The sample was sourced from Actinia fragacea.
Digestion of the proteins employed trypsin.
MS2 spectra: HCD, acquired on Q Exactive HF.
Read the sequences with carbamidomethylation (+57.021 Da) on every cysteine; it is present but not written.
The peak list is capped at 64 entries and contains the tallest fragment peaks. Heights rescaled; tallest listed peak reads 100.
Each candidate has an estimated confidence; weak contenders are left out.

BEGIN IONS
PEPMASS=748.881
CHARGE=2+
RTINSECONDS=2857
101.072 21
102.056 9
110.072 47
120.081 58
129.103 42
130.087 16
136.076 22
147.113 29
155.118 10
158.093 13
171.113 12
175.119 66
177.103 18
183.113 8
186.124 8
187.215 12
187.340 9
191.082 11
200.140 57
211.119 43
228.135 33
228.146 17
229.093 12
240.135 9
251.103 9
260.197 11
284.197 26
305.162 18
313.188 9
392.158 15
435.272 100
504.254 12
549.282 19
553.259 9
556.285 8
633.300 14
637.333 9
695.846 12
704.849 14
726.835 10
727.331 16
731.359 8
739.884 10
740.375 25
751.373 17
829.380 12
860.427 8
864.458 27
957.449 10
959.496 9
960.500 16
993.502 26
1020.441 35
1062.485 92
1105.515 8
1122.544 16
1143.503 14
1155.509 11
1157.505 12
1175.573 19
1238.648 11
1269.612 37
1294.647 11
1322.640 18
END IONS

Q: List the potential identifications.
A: ARFEELNSDLFR
Certainty: confident

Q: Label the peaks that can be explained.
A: 102.06 (immonium E), 120.08 (immonium F), 158.09 (y1-NH3), 175.12 (y1), 200.14 (internal LN-CO), 211.12 (b2-NH3), 228.14 (internal LN), 228.15 (b2), 305.16 (y2-NH3), 435.27 (y3), 504.25 (b4), 553.26 (y9-NH3++), 633.30 (b5), 637.33 (y5), 704.85 (y11-NH3++), 751.37 (y6), 860.43 (b7), 864.46 (y7), 993.50 (y8), 1062.49 (b9), 1105.52 (y9-NH3), 1122.54 (y9), 1175.57 (b10), 1269.61 (y10), 1294.65 (a11), 1322.64 (b11)